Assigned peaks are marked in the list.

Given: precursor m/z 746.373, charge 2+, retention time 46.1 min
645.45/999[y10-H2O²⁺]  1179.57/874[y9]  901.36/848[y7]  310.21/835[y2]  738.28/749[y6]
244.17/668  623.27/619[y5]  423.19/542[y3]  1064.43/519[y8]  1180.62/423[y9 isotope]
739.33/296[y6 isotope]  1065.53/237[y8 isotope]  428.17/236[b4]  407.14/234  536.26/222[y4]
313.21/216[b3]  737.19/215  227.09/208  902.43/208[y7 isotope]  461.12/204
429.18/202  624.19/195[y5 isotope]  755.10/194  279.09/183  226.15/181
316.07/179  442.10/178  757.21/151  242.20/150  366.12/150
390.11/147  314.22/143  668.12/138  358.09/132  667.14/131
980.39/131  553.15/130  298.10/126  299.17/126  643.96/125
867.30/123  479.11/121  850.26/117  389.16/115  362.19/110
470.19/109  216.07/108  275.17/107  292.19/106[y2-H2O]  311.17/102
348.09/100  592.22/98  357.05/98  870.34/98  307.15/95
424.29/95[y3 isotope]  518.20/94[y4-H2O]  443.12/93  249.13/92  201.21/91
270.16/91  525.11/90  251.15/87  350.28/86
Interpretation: AIQDYYDSLLYK [firm]
PTMs: none
Calculated mass: 1490.7293 Da
Protein match: Uncharacterized aminotransferase YcbU (ycbU, P42253)
Position in protein: 36-47
Species: Bacillus subtilis
Order taken from the database: A1-Q3, Y11-K12

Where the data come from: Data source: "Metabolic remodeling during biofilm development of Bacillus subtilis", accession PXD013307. Sample source (organism): Bacillus subtilis subsp. subtilis NCIB 3610 = ATCC 6051 = DSM 10. Conditions of this sample: strain: NCIB 3610; material: pellicle biofilm cells; time: 28 h. The proteins underwent trypsin digestion. The data were collected using HCD fragmentation. Fragment tolerance: 0.5 m/z.